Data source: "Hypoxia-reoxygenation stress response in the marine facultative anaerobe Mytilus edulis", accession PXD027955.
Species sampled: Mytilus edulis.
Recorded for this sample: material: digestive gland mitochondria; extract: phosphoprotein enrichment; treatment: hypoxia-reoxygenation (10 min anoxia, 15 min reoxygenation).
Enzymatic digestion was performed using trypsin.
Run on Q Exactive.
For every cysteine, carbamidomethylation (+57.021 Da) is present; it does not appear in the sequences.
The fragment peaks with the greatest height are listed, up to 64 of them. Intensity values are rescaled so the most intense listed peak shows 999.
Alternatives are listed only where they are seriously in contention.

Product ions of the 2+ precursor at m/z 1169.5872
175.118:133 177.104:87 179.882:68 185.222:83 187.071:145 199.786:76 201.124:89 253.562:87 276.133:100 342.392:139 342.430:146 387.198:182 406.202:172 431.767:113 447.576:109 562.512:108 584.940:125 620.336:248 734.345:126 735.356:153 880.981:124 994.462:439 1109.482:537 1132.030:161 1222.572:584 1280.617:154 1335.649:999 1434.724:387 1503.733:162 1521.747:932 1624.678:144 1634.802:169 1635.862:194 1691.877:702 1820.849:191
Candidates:
1. GFLEAEGLSVLLDCVDTLSSGR, probability 0.99
Modified residues: only the fixed ones | Formula: C100H164N26O36S | Calculated mass: 2337.1522 Da | Precursor mass error: +3.3 ppm | Explained intensity: 71% | Taxon: Mytilus edulis
Fragment matches:
175.118: y1+
177.104: a2+
187.071: internal-EG
201.124: internal-LS
406.202: y4+
620.336: y6+
735.356: y7+
994.462: y9+
1109.482: y10+
1222.572: y11+
1335.649: y12+
1434.724: y13+
1503.733: y14-H2O+
1521.747: y14+
1634.802: y15+
1691.877: y16+